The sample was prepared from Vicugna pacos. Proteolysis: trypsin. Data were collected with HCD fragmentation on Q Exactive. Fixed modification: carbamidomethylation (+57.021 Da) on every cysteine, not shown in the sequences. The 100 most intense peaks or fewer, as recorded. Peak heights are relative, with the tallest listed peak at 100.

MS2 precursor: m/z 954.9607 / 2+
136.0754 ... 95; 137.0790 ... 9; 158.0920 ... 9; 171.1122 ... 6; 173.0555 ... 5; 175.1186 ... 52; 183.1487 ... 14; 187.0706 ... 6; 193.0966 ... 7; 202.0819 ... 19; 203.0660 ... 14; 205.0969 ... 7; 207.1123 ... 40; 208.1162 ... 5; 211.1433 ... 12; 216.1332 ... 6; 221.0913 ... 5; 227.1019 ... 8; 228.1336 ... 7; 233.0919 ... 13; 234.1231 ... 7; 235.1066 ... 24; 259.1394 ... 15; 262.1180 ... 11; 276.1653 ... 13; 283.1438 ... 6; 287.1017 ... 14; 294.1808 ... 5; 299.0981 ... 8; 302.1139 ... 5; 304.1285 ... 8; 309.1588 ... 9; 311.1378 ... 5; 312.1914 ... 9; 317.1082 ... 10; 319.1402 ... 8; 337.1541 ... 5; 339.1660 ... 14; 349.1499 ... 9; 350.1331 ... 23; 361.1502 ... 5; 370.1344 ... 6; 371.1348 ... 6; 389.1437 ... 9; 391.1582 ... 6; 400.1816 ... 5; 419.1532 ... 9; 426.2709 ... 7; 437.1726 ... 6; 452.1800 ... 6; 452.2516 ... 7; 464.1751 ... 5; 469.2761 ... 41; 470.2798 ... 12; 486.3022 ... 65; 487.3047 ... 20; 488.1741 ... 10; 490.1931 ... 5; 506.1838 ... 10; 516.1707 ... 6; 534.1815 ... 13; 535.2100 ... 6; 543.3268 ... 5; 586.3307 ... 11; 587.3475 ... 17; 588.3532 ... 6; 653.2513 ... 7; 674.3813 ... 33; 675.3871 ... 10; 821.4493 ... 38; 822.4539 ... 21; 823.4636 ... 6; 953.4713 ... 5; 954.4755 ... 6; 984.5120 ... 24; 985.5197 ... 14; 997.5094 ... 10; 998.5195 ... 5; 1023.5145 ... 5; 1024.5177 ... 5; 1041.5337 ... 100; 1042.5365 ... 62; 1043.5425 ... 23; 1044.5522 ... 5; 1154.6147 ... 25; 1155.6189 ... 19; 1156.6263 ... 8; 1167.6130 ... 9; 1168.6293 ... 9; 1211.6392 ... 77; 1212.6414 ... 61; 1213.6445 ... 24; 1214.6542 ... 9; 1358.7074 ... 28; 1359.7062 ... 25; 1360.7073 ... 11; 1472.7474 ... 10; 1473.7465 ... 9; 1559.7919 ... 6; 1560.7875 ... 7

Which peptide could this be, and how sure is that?
YADSNFGLGYFSTPLTR (secure, 99%)

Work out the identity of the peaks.
1041.5337,y9
136.0754,imm. Y
1211.6392,y11
486.3022,y4
1042.5365,y9 iso1
1212.6414,y11 iso1
175.1186,y1
469.2761,y4-NH3
207.1123,a2
821.4493,y7
674.3813,y6
1358.7074,y12
1154.6147,y10
1359.7062,y12 iso1
984.5120,y8
1213.6445,y11 iso2
235.1066,b2
1043.5425,y9 iso2
350.1331,b3
822.4539,y7 iso1
487.3047,y4 iso1
1155.6189,y10 iso1
202.0819,internal SN
587.3475,y5
259.1394,y2-NH3
203.0660,internal DS
985.5197,y8 iso1
183.1487,internal PL-CO
534.1815,b5-NH3
276.1653,y2
470.2798,y4-NH3 iso1
211.1433,internal PL
1360.7073,y12 iso2
262.1180,internal NF
675.3871,y6 iso1
1472.7474,y13
317.1082,internal DSN
1473.7465,y13 iso1
312.1914,internal TPL
158.0920,y1-NH3
137.0790,imm. Y iso1
419.1532,b4-H2O
349.1499,internal SNF
1214.6542,y11 iso3
299.0981,internal DSN-H2O
1156.6263,y10 iso2
319.1402,internal NFG
193.0966,internal GY-CO
1560.7875,y14 iso1
205.0969,internal FG
234.1231,internal NF-CO
228.1336,internal GLG
283.1438,internal YF-CO
823.4636,y7 iso2
588.3532,y5 iso1
187.0706,internal AD
1559.7919,y14
171.1122,internal GL
1024.5177,y9-H2O iso1
464.1751,internal DSNF
1044.5522,y9 iso3
311.1378,internal YF
294.1808,internal TPL-H2O
221.0913,internal GY
208.1162,a2 iso1
1023.5145,y9-H2O

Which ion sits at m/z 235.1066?
The peak at m/z 235.1066 comes from b2, that is, the first 2 residues (YA), charge 1+.

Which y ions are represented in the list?
y1, y2, y4, y5, y6, y7, y8, y9, y10, y11, y12, y13 and y14.

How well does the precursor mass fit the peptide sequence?
We calculate m/z 954.9600, so the error is +0.8 ppm.